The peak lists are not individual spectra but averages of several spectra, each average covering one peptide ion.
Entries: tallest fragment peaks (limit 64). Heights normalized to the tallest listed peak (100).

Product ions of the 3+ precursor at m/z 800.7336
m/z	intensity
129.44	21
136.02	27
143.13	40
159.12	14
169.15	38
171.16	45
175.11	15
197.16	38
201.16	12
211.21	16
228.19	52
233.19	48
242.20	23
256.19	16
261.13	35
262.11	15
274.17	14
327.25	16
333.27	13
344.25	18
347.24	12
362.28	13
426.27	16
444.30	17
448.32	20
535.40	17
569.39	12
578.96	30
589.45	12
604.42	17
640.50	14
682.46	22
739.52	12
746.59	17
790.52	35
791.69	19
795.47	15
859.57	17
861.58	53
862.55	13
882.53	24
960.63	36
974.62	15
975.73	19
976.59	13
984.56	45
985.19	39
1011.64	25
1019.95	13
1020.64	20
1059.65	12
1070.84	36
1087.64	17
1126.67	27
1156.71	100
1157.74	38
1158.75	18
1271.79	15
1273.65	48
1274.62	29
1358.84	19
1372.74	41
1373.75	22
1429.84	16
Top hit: M(+15.99)LTAPNAEFNHAIDLGQITAEK
Confidence in the match: firm
PTMs: oxidation on M1
Calculated mass: 2399.1791 Da
Assigned peaks: 347.24 (y3); 448.32 (y4); 746.59 (y7); 859.57 (y8); 974.62 (y9); 1087.64 (y10); 984.56 (y18(2+)); 1019.95 (y19(2+)); 1070.84 (y20(2+)); 261.13 (b2); 362.28 (b3); 975.73 (y18-18(2+)); 344.25 (b3-18); 233.19 (a2)

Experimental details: The analysed material came from Zea mays. Fragmented using HCD. MS2 resolution: low (0.5 m/z tolerance).